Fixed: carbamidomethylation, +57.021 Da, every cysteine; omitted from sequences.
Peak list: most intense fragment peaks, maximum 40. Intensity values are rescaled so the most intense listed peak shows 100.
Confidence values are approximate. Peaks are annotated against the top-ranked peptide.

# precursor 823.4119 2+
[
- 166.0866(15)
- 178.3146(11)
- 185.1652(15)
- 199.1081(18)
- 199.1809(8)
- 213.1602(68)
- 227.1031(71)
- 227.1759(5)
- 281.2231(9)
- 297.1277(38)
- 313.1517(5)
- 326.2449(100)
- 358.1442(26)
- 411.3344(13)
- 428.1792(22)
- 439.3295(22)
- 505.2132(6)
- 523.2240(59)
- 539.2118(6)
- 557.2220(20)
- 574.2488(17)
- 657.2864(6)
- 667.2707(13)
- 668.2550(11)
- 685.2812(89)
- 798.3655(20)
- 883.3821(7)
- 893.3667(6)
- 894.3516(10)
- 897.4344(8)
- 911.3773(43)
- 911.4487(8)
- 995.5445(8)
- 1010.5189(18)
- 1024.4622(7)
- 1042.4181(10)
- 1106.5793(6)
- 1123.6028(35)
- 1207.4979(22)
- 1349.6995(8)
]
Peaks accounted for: 166.0866 y1+, 297.1277 y2+, 523.2240 y4+, 1207.4979 y10+, 213.1602 b2+, 326.2449 b3+, 439.3295 b4+, 995.5445 b9+, 1123.6028 b10+, 1349.6995 b12+, 505.2132 y4-H2O+, 1106.5793 b10-NH3+, 185.1652 a2+, 411.3344 a4+, 199.1081 PT internal, 199.1809 II-CO internal, 227.1031 PE internal, 227.1759 II internal, 313.1517 PTN internal, 358.1442 PEM internal, 428.1792 PTND internal, 557.2220 PTNDE internal, 685.2812 PTNDEQ internal
Ranking:
#1 IVIIPTNDEQPEMF (very high, 99%)
Modified residues: none; Formula: C74H116N16O24S; Calculated monoisotopic mass: 1644.8069 Da; Precursor mass error: +1.4 ppm; Share of listed intensity explained: 76%; Bonds covered: 7 of 13; From protein: FRAS1-related extracellular matrix protein 2 (FREM2, Q5SZK8); Position in protein: 1181-1194; Protein's organism: Homo sapiens; Neutral mass: 1644.809 Da

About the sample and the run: The biological material was derived from Homo sapiens. Sample details: method: Orbitrap Fusion Lumos, chymotrypsin digest, EThcD. Enzyme: chymotrypsin. Peptides were fragmented with HCD.